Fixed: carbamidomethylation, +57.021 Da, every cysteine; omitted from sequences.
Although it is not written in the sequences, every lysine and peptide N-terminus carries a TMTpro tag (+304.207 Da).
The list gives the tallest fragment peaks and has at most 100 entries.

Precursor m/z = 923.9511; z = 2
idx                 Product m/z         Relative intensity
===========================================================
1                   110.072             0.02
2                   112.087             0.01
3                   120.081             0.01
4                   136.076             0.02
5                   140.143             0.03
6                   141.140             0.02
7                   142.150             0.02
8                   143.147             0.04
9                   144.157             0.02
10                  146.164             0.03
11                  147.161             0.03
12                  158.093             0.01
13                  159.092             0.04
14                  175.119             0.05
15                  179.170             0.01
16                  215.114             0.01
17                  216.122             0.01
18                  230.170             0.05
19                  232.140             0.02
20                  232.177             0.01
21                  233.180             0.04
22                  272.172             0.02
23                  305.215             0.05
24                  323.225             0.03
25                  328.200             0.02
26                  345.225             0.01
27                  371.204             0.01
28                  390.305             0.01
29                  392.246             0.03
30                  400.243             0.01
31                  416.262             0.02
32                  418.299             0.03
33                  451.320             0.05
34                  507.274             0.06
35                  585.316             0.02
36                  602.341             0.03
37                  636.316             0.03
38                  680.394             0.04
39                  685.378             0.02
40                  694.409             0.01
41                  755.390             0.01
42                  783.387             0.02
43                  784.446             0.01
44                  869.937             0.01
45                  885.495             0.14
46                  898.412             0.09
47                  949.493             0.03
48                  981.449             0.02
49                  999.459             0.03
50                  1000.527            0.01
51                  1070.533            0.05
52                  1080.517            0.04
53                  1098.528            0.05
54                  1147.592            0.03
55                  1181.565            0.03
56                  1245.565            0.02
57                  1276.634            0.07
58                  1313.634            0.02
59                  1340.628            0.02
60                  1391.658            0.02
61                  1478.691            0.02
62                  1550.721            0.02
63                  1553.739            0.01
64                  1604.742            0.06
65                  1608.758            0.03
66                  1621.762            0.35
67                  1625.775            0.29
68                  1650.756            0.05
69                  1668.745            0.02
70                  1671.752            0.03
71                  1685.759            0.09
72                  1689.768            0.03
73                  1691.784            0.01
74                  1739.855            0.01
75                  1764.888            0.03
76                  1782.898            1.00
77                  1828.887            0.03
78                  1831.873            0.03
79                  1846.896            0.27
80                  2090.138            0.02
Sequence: SDEFDTVM[Oxidation]WAIGR
Conf.: 99%
Mass error: -0.8 ppm
Explained intensity: 34%
Bonds covered: 12 of 12
Source protein: Thioredoxin reductase 2, mitochondrial isoform X1 (TXNRD2, A0A9F2NR07)
Position in protein: 295-307
Species: Python bivittatus
Precursor neutral mass: 1845.888 Da
Stretches of unproven order: none
Marked peaks:
* 175.119 = y1
* 232.140 = y2
* 345.225 = y3
* 416.262 = y4
* 602.341 = y5
* 949.493 = y8
* 1340.628 = y11
* 392.246 = b1
* 507.274 = b2
* 636.316 = b3
* 783.387 = b4
* 898.412 = b5
* 999.459 = b6
* 1098.528 = b7
* 1245.565 = b8
* 158.093 = y1-NH3
* 215.114 = y2-NH3
* 328.200 = y3-NH3
* 585.316 = y5-NH3
* 685.378 = y6-CH4SO
* 784.446 = y7-CH4SO
* 885.495 = y8-CH4SO
* 1000.527 = y9-CH4SO
* 1147.592 = y10-CH4SO
* 1276.634 = y11-CH4SO
* 1391.658 = y12-CH4SO
* 981.449 = b6-H2O
* 1080.517 = b7-H2O
* 1181.565 = b8-CH4SO
* 755.390 = a4
* 1070.533 = a7
* 1846.896 = parent
* 112.087 = imm(R-NH3)
* 120.081 = imm(F)
* 159.092 = imm(W)
* 305.215 = cleaved tag

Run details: The biological material was derived from Python bivittatus. Sample conditions: material: heart ventricle tissue; mixed: pooled feeding timepoints (TMT multiplex). Enzyme used for proteolysis: trypsin. Mass spectrometer used: Q Exactive HF-X. Note that fragments of known charge are reported as if singly charged.